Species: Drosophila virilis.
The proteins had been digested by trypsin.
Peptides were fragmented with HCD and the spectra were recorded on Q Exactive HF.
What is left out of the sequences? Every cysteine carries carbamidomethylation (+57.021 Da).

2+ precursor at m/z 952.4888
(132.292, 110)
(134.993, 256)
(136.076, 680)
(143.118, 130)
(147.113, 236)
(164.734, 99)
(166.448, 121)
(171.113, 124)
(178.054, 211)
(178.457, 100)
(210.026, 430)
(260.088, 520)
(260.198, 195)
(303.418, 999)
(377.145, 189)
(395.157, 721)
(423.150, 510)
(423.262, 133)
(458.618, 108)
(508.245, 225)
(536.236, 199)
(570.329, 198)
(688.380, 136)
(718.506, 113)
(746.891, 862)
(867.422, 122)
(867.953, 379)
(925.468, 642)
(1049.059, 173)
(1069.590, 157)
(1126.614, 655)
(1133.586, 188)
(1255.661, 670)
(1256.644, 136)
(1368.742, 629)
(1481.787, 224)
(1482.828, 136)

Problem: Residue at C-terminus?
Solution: K, lysine.

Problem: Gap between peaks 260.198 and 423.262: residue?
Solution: Observed 163.064, residue mass 163.063, matched to tyrosine (Y).

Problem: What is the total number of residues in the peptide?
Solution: 16 amino acid residues.

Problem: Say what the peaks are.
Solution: y1 +K at 147.113, y2 +L at 260.198, y3 +Y at 423.262, y4 +F at 570.329, y8 at 1069.590, y9 +G at 1126.614, y10 +E at 1255.661, y11 +L at 1368.742, b3 +SDG at 260.088, b4 +Y at 423.150, b5 +I at 536.236, a4 at 395.157, imm Y at 136.076

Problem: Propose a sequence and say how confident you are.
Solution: SDGYILEGKELEFYLK
Est. probability: 0.99

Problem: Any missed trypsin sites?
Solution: The peptide has 1, after K9.